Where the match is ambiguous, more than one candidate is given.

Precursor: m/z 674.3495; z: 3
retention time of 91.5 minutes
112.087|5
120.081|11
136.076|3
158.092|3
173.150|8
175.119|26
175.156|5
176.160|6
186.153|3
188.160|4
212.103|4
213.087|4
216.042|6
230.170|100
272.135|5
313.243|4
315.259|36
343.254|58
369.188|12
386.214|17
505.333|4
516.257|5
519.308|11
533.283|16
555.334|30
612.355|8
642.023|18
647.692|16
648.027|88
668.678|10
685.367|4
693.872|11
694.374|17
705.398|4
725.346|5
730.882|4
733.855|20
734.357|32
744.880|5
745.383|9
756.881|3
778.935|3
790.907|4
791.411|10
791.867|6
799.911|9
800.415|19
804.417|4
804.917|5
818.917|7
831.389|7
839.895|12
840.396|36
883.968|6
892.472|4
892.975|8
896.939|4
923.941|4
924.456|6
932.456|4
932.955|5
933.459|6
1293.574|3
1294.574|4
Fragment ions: immonium R-NH3 (112.087), immonium F (120.081), immonium Y (136.076), y1-NH3 (158.092), y1 (175.119), immonium Y(ph) (216.042), cleaved tag (230.170), y2-NH3 (272.135), a1 (315.259), b1 (343.254), y3-NH3 (369.188), y3 (386.214), y4-NH3 (516.257), y6(2+) (519.308), y4 (533.283), b3 (555.334), b4 (612.355), p-NH3(3+) (668.678), y9-NH3(2+) (725.346), y9(2+) (733.855), y9(2+) iso1 (734.357), b8(2+) (744.880), y11-NH3(2+) (831.389), y11(2+) (839.895)
Ranking: {"[TMT6plex]-LPDGY[Phospho]EFK[TMT6plex]FPNR": "very strong, 99%"}
Formula: C86[13C]8H140N19[15N]2O26P; Calculated mass: 2020.0225 Da; Share of listed intensity explained: 54%; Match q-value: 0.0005; Protein: Galectin-1 (LGALS1, P09382); Location: 101-112; Observed mass: 2020.027 Da

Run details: Species sampled: Homo sapiens. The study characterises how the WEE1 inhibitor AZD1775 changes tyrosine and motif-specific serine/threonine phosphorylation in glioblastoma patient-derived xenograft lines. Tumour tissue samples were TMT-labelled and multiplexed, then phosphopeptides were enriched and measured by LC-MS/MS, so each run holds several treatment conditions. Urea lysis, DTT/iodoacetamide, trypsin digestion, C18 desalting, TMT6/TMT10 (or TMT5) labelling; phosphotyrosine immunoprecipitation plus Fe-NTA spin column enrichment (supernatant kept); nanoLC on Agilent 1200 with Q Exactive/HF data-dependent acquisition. The sample: strain: patient-derived xenograft line GBM22; material: glioblastoma xenograft tumour tissue; health: glioblastoma; method: TMT6plex labelling. For digestion, trypsin was used. Spectra were acquired by HCD fragmentation.